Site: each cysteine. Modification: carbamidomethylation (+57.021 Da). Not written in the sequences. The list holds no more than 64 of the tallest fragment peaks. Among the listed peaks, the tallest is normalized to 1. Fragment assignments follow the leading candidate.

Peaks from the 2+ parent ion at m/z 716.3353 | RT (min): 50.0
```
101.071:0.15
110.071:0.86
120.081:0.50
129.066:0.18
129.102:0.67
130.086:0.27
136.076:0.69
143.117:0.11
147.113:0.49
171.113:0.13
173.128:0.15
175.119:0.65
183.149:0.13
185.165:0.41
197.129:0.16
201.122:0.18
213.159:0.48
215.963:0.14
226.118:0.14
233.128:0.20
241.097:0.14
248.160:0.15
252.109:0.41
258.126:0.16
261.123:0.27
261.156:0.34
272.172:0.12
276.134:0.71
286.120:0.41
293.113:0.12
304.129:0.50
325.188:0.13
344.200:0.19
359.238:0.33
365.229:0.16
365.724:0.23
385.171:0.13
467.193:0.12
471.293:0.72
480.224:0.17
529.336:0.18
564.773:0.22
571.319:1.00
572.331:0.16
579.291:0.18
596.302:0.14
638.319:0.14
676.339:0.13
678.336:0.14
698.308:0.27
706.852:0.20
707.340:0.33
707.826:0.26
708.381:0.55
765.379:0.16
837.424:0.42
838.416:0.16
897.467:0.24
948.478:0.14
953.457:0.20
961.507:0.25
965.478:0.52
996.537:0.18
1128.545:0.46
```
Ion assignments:
  571.319 y5
  110.071 H immonium
  276.134 a2
  136.076 Y immonium
  175.119 y1
  708.381 y6
  965.478 y8
  120.081 F immonium
  304.129 b2
  1128.545 y9
  837.424 y7
  286.120 b2-H2O
  359.238 y3
  707.340 parent-H2O++
  707.826 parent-NH3++
  564.773 y9++
  129.066 a1
  101.071 Q immonium
  638.319 y10++
  467.193 b3
Assignment: [Acetyl]-NFYQEHPDLAR
Confidence in the match: 0.80

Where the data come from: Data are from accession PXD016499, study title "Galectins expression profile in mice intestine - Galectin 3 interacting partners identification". Biological source: Mus musculus. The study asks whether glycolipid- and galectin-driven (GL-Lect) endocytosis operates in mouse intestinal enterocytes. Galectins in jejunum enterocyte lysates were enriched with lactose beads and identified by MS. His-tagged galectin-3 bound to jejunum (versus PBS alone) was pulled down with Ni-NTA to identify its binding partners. Sample conditions: strain: C57BL/6; material: jejunum enterocytes. The proteins had been digested by trypsin. The peptide ions were fragmented by HCD.